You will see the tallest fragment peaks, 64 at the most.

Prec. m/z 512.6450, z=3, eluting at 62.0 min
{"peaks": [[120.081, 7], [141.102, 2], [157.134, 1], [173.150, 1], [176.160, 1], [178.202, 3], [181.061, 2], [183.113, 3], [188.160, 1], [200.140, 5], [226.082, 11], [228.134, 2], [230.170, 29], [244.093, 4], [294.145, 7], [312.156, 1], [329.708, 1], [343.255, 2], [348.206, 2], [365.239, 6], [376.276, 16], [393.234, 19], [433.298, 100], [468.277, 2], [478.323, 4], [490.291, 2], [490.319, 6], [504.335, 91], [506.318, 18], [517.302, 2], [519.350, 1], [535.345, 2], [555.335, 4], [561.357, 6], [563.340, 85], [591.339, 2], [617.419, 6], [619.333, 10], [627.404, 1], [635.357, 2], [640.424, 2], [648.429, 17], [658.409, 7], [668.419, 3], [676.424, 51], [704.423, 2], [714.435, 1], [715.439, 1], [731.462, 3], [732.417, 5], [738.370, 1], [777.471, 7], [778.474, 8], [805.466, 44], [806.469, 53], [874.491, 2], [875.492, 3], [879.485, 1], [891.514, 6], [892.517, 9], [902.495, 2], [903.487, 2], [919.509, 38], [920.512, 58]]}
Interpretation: [TMT6plex]-YLGIENLAGK[TMT6plex]
ID confidence: almost certain
Close rivals: n/a
Chemical formula: C65[13C]8H120N14[15N]2O19; Calculated mass: 1534.9125 Da; Error: +0.5 ppm; Explained intensity: 72%; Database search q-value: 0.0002; Protein: Urocanate hydratase (Uroc1, Q8VC12); Protein positions: 233-242; Organism: Mus musculus; Order taken from the database: none
Marked peaks: 376.276 = y1, 433.298 = y2, 504.335 = y3, 617.419 = y4, 731.462 = y5, 393.234 = b1, 506.318 = b2, 563.340 = b3, 676.424 = b4, 805.466 = b5, 919.509 = b6, 714.435 = y5-NH3, 658.409 = b4-H2O, 365.239 = a1, 478.323 = a2, 535.345 = a3, 648.429 = a4, 777.471 = a5, 891.514 = a6, 200.140 = NL-CO internal, 226.082 = EN-H2O internal, 228.134 = NL internal, 244.093 = EN internal, 230.170 = whole tag

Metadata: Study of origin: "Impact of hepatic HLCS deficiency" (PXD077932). Source organism: Mus musculus. Conditions of this sample: run type: fraction series; material: liver; genotype: Hlcs floxed; time: 24 h fasted; tmt mix: eGFP-injected control and iCre-injected Hlcs liver knockout; fraction: 11. Protease for the digest: trypsin. Instrument used: Orbitrap Fusion Lumos. Fragmentation used: HCD.